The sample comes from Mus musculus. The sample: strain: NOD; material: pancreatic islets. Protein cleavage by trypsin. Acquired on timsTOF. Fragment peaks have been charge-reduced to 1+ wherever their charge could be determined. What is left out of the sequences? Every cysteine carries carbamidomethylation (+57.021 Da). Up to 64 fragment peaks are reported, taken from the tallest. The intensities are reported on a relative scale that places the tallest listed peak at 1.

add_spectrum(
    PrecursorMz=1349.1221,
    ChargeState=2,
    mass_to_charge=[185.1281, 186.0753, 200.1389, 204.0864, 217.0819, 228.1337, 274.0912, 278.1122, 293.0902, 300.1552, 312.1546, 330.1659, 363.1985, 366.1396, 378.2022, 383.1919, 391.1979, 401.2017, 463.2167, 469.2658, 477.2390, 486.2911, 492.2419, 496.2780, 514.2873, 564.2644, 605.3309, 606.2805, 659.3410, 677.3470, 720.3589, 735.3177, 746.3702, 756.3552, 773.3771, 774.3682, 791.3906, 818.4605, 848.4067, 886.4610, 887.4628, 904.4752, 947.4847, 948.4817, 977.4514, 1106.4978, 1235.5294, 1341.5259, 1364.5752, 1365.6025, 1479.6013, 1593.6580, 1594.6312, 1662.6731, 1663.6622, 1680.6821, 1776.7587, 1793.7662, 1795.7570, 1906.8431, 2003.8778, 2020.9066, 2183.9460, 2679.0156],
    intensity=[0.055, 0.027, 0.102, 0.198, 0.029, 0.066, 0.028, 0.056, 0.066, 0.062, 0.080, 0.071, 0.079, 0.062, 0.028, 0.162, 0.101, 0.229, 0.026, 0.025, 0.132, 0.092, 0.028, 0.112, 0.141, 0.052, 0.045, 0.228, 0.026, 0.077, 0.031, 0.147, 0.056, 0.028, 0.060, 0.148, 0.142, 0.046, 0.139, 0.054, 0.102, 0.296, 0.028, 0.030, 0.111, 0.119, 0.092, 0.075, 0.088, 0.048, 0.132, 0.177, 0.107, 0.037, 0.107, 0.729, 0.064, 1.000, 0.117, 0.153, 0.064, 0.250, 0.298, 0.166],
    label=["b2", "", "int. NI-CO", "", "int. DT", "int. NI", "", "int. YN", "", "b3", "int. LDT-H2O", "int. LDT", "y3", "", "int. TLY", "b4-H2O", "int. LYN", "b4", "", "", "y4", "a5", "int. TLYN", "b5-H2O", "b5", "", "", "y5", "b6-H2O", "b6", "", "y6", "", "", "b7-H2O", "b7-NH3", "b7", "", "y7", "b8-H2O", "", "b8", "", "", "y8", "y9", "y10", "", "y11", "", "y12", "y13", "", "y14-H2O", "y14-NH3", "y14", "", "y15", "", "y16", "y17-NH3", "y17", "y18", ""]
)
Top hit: ALDTLYNIISNDEEEELEENSTR
Est. probability: 99%
Mods: none | Chemical formula: C112H177N29O48 | Precursor mass error: -0.2 ppm | Explained intensity: 82% | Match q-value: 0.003 | From protein: General vesicular transport factor p115 (Uso1, Q9Z1Z0) | Position in protein: 82-104 | Organism: Mus musculus | Measured neutral mass: 2696.230 Da | Order taken from the database: A1-L2, S21-R23